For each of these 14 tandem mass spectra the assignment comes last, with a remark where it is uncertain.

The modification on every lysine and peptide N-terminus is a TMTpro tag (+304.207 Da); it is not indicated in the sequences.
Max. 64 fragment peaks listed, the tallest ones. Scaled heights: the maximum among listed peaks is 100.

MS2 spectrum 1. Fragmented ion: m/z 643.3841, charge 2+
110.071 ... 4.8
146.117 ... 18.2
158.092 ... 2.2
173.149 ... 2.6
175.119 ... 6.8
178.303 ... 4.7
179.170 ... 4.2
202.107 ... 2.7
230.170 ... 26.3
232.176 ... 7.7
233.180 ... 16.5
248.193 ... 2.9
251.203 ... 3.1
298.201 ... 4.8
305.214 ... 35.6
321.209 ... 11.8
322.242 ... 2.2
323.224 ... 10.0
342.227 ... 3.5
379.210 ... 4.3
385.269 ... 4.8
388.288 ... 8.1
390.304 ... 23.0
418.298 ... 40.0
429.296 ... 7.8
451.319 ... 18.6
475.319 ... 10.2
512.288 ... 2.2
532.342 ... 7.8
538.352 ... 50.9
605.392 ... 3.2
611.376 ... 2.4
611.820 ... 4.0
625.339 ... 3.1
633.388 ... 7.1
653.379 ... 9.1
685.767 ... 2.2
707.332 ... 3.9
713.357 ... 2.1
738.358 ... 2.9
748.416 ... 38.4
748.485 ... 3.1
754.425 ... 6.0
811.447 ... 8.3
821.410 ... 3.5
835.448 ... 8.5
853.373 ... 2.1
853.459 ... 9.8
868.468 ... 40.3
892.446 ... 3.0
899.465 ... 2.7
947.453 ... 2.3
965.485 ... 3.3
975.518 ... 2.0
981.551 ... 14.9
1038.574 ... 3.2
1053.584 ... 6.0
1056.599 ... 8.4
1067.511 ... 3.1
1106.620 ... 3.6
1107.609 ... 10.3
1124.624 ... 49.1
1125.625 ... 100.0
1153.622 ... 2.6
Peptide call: none found
Precursor neutral mass: 1284.754 Da

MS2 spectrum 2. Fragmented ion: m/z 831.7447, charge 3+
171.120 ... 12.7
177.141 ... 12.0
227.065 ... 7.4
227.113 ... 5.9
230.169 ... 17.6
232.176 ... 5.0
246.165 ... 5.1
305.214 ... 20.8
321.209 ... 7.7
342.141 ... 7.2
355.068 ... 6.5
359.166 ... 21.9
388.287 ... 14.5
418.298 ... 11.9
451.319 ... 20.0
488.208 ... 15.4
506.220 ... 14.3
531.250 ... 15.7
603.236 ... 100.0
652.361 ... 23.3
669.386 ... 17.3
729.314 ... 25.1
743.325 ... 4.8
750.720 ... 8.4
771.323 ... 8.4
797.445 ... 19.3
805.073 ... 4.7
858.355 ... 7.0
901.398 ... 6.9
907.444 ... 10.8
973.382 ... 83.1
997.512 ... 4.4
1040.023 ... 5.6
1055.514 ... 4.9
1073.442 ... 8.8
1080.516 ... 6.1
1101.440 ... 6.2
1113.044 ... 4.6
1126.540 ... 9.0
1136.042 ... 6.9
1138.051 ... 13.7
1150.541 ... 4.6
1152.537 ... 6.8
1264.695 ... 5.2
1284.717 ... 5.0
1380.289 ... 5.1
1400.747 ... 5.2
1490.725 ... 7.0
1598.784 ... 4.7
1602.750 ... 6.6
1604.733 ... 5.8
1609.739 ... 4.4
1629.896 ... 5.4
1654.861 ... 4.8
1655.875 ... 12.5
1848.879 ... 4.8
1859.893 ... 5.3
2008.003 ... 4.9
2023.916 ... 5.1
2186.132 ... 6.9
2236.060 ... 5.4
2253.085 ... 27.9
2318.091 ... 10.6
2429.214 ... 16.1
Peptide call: no peptide assigned
Precursor neutral mass: 2492.212 Da

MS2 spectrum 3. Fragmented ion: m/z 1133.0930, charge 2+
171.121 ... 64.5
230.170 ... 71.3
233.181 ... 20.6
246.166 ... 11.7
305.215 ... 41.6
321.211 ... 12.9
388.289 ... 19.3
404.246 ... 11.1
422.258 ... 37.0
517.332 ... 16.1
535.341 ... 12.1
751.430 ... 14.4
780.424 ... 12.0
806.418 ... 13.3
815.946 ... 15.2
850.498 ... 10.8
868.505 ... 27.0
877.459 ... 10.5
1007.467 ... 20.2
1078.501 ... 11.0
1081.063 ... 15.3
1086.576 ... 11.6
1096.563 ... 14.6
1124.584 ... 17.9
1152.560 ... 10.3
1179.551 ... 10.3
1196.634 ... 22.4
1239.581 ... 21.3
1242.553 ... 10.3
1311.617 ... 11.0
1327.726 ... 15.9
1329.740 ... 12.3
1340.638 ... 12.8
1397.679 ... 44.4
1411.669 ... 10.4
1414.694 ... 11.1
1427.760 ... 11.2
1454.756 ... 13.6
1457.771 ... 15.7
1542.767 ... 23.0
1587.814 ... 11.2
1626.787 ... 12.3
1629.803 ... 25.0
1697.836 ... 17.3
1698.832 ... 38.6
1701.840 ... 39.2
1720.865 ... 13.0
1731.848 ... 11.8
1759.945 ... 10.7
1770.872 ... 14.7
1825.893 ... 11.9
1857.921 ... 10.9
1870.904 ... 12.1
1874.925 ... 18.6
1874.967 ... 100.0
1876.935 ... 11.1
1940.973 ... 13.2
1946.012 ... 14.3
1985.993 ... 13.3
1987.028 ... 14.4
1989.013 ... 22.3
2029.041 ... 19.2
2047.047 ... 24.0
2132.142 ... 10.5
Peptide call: no reliable match
Precursor neutral mass: 2264.171 Da

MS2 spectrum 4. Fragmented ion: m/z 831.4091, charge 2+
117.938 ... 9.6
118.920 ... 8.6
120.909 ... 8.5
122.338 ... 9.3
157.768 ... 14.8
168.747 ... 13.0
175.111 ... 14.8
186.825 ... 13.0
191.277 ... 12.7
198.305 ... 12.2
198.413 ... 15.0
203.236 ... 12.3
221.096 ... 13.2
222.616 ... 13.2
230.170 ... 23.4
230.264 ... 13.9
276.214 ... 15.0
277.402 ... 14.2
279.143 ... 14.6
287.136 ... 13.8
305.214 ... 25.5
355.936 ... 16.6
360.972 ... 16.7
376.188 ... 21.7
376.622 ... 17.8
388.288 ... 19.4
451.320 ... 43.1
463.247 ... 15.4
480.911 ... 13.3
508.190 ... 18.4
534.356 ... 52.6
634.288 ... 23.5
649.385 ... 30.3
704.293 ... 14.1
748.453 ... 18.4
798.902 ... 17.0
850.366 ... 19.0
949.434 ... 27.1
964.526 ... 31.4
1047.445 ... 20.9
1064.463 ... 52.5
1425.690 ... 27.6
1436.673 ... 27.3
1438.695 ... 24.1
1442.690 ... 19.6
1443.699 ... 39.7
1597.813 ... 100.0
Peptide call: no peptide assigned
Precursor neutral mass: 1660.804 Da

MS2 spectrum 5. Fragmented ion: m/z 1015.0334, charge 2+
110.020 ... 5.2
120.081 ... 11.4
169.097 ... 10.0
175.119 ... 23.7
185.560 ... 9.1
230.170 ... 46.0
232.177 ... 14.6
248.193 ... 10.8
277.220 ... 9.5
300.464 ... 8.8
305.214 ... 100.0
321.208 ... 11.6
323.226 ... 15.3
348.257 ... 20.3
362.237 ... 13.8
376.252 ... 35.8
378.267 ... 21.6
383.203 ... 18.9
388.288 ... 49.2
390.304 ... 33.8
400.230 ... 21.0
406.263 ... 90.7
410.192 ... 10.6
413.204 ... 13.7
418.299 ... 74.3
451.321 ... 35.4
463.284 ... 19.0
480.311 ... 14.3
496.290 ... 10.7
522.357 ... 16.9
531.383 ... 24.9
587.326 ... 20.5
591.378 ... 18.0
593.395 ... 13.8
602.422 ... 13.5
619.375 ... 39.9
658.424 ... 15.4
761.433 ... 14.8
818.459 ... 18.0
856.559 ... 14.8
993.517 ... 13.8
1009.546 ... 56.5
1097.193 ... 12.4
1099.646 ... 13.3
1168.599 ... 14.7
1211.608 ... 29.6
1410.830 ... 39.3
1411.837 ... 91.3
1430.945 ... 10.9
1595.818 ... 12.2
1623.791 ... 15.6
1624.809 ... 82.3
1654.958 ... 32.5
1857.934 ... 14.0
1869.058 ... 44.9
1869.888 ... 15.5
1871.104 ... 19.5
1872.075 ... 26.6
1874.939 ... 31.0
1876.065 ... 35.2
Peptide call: not identified
Precursor neutral mass: 2028.052 Da

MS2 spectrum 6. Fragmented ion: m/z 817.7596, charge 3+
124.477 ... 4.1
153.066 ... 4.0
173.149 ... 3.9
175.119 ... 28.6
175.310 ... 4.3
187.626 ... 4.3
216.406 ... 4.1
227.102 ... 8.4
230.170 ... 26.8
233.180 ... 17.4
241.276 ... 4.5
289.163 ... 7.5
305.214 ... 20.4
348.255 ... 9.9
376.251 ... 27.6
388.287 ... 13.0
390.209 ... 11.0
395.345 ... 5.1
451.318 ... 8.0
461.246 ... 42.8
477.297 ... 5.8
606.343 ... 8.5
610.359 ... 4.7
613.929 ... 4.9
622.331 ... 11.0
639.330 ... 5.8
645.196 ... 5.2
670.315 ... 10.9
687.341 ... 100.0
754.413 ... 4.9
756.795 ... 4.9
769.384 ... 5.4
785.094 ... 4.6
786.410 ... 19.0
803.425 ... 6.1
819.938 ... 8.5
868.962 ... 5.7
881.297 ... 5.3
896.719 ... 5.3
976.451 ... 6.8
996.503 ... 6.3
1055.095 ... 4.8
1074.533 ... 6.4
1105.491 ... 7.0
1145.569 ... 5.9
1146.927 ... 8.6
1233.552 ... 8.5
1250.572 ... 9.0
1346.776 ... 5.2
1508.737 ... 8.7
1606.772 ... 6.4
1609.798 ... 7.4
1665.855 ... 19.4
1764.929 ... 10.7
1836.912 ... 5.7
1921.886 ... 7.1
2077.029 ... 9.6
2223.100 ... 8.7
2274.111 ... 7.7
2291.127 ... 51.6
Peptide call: no confident match
Precursor neutral mass: 2450.257 Da

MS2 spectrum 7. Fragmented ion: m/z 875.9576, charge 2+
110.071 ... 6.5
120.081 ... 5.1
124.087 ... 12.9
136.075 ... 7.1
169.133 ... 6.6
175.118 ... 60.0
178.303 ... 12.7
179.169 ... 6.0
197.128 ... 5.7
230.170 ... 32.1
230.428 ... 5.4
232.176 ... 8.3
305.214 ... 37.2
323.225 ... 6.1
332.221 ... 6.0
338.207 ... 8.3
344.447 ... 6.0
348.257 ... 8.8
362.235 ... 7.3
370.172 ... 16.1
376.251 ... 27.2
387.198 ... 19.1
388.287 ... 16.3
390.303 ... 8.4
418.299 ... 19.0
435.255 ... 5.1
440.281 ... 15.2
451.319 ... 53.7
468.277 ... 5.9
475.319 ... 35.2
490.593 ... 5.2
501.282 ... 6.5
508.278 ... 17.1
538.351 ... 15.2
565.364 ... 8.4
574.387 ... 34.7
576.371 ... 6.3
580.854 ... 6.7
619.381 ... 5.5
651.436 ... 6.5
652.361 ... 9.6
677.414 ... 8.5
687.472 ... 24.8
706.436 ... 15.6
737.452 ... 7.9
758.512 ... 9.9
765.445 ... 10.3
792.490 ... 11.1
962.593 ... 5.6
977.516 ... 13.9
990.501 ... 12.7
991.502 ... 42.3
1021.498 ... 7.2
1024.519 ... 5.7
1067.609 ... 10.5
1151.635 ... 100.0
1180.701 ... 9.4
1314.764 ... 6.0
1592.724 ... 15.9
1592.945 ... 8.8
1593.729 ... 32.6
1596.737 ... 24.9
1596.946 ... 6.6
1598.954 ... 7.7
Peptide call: not identified
Precursor neutral mass: 1749.901 Da

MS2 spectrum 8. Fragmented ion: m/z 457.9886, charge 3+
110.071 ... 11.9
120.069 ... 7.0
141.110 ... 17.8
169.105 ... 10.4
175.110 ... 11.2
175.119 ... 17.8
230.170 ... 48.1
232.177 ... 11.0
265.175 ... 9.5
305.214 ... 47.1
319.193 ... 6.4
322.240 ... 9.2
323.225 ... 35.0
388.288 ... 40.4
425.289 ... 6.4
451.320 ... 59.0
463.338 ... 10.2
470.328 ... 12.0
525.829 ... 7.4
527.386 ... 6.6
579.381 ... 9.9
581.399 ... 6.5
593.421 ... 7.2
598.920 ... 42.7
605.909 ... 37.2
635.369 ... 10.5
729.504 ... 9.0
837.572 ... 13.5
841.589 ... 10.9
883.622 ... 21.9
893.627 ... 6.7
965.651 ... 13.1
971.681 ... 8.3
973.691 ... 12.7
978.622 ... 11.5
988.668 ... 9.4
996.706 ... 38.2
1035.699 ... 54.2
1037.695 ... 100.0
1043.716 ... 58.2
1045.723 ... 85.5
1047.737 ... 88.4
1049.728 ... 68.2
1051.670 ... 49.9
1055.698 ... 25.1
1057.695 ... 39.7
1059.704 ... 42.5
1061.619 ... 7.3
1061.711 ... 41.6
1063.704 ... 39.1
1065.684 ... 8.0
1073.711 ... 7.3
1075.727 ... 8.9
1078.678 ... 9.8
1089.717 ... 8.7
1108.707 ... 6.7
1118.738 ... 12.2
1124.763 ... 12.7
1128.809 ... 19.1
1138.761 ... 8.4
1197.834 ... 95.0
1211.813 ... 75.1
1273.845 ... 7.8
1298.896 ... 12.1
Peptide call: none found
Precursor neutral mass: 1370.944 Da

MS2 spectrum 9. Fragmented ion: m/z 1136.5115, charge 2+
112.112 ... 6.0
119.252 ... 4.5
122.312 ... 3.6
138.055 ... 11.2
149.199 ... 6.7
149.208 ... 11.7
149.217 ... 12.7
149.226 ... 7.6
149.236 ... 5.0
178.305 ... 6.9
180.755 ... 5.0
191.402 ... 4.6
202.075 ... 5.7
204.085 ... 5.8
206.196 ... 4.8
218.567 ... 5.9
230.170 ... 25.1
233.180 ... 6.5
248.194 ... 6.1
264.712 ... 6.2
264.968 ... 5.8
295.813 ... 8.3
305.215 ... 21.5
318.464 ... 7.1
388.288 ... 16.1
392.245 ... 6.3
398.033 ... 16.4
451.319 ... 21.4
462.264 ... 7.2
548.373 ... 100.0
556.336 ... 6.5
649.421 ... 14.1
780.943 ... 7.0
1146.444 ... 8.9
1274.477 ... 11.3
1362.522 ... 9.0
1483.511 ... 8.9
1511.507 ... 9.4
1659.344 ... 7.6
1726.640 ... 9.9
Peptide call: unidentified
Precursor neutral mass: 2271.008 Da

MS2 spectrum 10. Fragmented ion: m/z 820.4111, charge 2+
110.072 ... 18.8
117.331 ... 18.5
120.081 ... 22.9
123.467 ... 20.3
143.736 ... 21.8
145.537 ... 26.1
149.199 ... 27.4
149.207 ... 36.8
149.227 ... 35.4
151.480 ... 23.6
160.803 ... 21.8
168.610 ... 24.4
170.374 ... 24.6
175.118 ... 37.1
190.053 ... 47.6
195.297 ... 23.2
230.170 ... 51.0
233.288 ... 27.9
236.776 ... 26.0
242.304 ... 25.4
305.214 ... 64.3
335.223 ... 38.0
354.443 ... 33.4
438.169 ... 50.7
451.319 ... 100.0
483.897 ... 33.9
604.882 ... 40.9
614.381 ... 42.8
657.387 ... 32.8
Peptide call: unidentified
Precursor neutral mass: 1638.808 Da

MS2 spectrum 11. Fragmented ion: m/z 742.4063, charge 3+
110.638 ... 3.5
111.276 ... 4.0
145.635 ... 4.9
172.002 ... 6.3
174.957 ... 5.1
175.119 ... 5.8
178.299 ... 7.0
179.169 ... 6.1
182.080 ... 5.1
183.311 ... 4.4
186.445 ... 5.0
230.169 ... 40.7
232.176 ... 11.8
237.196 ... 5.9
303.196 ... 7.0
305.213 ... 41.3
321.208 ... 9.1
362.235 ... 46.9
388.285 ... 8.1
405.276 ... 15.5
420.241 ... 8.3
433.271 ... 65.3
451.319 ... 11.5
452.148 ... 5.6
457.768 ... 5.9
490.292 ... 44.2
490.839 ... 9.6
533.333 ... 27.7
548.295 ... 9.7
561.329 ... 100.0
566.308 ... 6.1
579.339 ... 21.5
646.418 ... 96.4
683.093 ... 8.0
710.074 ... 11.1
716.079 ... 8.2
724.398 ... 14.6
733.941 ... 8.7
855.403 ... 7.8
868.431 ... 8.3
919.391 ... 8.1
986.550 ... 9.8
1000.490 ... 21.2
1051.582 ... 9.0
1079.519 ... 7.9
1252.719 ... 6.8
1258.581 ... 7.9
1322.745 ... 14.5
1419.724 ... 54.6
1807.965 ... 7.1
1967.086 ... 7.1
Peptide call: not identified
Precursor neutral mass: 2224.197 Da

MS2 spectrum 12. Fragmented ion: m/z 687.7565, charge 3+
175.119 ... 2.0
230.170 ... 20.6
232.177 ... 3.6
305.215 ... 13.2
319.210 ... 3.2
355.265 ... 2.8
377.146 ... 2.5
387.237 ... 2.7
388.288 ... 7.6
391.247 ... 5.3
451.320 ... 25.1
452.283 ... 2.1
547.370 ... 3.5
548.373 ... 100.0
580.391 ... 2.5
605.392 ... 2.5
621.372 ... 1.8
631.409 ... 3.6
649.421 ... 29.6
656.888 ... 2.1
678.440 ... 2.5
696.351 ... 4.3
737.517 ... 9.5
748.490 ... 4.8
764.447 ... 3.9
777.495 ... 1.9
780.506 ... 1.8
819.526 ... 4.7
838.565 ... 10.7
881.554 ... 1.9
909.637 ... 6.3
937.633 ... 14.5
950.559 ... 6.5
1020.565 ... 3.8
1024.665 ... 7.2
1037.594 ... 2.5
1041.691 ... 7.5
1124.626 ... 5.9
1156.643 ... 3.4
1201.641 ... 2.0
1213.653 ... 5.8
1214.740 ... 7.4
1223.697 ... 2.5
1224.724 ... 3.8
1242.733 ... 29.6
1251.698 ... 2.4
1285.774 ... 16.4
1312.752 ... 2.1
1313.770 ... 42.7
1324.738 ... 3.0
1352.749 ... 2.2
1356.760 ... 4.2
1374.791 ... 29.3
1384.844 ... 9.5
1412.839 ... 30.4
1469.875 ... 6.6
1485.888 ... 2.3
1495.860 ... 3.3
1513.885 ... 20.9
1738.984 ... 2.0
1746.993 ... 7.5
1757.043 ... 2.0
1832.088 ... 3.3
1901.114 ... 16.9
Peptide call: not identified
Precursor neutral mass: 2060.248 Da

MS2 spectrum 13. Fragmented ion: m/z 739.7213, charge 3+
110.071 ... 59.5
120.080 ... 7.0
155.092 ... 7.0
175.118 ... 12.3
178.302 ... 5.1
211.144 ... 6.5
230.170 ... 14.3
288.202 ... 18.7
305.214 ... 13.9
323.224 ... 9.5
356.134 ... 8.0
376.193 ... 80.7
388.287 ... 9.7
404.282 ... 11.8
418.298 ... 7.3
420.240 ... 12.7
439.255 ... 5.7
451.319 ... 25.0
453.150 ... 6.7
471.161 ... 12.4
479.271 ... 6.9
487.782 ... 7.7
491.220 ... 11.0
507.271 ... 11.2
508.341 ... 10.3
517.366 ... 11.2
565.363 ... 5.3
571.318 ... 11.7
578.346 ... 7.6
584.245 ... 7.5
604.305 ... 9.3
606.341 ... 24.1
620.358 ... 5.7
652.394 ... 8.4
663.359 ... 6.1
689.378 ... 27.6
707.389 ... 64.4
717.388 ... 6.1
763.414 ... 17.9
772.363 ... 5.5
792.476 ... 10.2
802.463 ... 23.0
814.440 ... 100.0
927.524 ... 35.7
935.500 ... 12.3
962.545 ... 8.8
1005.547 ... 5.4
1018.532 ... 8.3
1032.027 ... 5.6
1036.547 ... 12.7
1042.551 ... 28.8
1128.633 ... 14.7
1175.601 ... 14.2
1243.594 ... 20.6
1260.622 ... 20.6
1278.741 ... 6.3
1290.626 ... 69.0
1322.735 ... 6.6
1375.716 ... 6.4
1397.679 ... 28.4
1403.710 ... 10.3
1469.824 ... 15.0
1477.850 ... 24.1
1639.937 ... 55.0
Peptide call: unknown
Precursor neutral mass: 2216.142 Da

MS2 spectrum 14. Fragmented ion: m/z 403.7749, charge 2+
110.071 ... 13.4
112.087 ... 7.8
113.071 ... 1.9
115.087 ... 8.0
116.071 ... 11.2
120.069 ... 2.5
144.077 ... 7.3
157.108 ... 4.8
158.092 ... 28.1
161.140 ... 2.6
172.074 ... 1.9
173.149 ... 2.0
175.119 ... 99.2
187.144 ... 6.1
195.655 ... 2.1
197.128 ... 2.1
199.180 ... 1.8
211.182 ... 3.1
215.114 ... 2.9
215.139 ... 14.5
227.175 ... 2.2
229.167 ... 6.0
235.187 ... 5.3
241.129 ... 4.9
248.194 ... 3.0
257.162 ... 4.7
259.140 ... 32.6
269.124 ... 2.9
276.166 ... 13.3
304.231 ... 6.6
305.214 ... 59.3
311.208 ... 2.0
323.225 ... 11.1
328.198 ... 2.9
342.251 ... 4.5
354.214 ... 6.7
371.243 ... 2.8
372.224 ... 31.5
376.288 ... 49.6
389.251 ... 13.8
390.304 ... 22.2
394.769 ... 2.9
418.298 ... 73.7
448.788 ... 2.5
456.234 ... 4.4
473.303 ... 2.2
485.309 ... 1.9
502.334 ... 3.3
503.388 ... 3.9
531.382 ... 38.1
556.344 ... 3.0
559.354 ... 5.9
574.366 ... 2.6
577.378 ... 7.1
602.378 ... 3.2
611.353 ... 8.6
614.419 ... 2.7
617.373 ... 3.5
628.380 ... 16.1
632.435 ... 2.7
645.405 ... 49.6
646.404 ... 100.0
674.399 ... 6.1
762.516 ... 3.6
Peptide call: no peptide assigned
Precursor neutral mass: 805.535 Da

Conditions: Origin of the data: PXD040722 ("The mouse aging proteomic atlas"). Sample species: Mus musculus. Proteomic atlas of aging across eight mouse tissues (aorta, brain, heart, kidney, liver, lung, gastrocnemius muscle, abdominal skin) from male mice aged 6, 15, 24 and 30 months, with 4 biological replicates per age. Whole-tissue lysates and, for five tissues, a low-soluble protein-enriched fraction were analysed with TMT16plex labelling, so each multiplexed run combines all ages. Cleaved with trypsin. The experiment used Orbitrap Fusion Lumos as its mass spectrometer.